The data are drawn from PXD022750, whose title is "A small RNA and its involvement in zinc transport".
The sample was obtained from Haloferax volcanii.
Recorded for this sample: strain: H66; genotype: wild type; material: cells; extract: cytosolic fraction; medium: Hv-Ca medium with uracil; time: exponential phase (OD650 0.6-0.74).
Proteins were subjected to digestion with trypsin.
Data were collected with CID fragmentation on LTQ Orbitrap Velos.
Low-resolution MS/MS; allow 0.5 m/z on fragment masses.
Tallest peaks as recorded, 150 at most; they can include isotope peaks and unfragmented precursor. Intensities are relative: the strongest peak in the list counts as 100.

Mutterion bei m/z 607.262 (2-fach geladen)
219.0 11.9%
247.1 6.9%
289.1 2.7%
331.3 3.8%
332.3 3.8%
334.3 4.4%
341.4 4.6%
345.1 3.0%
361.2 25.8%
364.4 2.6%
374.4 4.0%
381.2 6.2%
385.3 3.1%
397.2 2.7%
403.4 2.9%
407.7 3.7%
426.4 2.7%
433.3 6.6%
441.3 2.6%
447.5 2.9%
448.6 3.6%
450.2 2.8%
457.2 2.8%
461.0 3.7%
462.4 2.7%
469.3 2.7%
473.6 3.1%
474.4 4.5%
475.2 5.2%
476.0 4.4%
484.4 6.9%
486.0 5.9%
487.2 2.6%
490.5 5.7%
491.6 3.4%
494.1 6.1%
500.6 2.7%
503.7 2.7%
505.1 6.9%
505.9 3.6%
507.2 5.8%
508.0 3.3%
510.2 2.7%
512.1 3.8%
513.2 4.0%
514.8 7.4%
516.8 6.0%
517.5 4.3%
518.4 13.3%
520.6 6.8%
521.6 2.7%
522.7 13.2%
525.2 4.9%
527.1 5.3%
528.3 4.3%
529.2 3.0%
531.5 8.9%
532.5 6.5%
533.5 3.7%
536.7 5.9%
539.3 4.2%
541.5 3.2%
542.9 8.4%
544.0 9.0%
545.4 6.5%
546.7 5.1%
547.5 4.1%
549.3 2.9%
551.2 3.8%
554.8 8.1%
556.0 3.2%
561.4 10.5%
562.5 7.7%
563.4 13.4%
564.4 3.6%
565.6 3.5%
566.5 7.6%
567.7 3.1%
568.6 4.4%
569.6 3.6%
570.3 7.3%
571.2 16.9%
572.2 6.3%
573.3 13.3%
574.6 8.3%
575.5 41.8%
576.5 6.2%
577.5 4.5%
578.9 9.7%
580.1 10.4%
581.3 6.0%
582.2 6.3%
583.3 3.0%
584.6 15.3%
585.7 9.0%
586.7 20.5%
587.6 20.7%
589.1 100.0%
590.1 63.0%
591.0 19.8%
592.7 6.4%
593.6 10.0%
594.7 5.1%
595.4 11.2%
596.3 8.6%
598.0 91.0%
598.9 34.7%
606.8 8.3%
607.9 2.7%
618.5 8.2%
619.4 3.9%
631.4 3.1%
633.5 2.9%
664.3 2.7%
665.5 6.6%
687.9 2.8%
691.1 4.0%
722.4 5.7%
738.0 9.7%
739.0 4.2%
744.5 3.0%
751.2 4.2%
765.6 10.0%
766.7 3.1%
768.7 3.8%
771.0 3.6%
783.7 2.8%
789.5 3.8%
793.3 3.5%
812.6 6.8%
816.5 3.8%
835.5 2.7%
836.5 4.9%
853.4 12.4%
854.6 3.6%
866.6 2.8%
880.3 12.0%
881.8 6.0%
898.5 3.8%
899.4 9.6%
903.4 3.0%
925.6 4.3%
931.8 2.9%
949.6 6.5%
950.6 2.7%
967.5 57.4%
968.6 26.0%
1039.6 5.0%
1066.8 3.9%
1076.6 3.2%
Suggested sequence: M[Oxidation]VSDM[Oxidation]SGIADR, probability 0.99
Modifications: oxidation on M1 and oxidation on M5; Calculated mass: 1212.5115 Da; Bonds covered: 5 of 10; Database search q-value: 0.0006; Precursor neutral mass: 1212.509 Da
Peaks accounted for:
598.0  p-H2O++
967.5  y9
968.6  y9 13C
361.2  y3
853.4  b8
219.0  a2
596.3  b5
618.5  y6
247.1  b2
474.4  y4
334.3  b3
619.4  y6 13C
854.6  b8 13C